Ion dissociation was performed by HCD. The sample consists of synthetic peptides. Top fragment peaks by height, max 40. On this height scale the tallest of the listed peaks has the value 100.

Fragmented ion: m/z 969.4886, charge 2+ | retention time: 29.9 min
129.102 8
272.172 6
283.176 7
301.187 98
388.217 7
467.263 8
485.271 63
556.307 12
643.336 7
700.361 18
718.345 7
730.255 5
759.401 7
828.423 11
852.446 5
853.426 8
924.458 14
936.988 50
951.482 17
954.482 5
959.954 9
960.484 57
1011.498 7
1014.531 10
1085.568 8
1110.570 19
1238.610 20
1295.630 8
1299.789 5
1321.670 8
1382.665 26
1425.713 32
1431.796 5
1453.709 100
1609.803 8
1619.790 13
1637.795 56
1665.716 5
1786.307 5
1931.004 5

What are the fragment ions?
{"301.187": "y3 +PGK", "388.217": "y4 +S", "485.271": "y5 +P", "556.307": "y6 +A", "643.336": "y7 +S", "700.361": "y8 +G", "828.423": "y9 +Q", "1014.531": "y11 +SV", "1085.568": "y12 +A", "759.401": "y15 2+ +RYL", "852.446": "y17 2+ +GE", "853.426": "b7", "924.458": "b8 +A", "1011.498": "b9 +S", "1110.570": "b10 +V", "1238.610": "b11 +Q", "1295.630": "b12 +G", "1382.665": "b13 +S", "1453.709": "b14 +A", "1637.795": "b16 +PS", "129.102": "y1-H2O", "283.176": "y3-H2O", "467.263": "y5-H2O", "718.345": "b14-H2O 2+", "1619.790": "b16-H2O", "1425.713": "a14", "1609.803": "a16", "960.484": "parent-H2O 2+"}

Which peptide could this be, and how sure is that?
{"AYGERYLASVQGSAPSPGK": 0.99}

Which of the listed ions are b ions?
b7, b8, b9, b10, b11, b12, b13, b14 and b16.

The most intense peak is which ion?
It is b14 at m/z 1453.709: the first 14 residues (AYGERYLASVQGSA), charge 1+.

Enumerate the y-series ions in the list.
y3, y4, y5, y6, y7, y8, y9, y11, y12, y15 and y17.

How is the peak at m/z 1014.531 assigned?
The peak at m/z 1014.531 is the ion y11, which here means the last 11 residues (SVQGSAPSPGK), charge 1+.